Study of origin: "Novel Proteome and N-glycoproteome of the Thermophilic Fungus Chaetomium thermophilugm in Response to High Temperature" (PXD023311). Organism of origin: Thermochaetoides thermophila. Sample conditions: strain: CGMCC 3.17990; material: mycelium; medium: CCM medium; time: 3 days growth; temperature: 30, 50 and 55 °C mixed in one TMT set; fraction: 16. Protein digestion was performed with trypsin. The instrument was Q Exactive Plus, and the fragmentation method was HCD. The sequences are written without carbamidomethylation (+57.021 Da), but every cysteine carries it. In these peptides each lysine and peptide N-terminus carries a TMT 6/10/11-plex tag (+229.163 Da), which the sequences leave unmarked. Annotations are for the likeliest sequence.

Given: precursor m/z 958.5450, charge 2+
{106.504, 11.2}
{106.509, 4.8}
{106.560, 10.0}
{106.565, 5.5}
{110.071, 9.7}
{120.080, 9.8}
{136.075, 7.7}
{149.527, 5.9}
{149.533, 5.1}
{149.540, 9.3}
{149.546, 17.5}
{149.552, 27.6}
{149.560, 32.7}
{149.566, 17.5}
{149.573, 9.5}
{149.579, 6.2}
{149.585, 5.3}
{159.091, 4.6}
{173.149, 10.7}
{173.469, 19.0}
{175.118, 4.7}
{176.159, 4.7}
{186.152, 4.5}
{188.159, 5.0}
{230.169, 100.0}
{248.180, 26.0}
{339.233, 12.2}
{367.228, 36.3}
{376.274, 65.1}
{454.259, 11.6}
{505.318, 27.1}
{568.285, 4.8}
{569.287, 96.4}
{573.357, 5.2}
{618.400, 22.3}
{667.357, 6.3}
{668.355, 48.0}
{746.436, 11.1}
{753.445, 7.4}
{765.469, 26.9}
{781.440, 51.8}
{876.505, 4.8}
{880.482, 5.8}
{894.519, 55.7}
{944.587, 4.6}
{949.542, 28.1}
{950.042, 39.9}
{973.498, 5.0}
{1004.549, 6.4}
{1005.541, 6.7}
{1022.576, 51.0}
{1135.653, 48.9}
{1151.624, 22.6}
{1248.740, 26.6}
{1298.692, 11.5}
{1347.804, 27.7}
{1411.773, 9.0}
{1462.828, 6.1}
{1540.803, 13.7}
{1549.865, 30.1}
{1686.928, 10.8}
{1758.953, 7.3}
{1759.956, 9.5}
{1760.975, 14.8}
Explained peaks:
  230.169 tag ion
  569.287 b(3)
  376.274 y(1)
  894.519 b(6)
  781.440 b(5)
  1022.576 b(7)
  1135.653 y(7)
  668.355 b(4)
  950.042 p-H2O++ isotope
  367.228 b(1)
  1549.865 y(11)
  949.542 p-H2O++
  1347.804 y(9)
  505.318 y(2)
  765.469 y(4)
  1248.740 y(8)
  1151.624 b(8)
  618.400 y(3)
  1540.803 b(11)
  339.233 a(1)
  454.259 b(2)
  1298.692 b(9)
  120.080 imm F
  110.071 imm H
  1411.773 b(10)
  753.445 a(5)
  1004.549 y(6)-H2O
  1462.828 y(10)
  876.505 b(6)-H2O
Assignment: HSDVILQEFLEK
Confidence: 0.99
Next best: none
Modifications: only the fixed ones
Chemical formula: C82[13C]8H144N18[15N]2O25
Bond coverage: 11 of 11
From protein: Ribosomal protein/NADH dehydrogenase domain-containing protein (CTHT_0008640, G0S040)
Location: 128-139
Species: Chaetomium thermophilum
Measured neutral mass: 1915.075 Da
Order taken from the database: none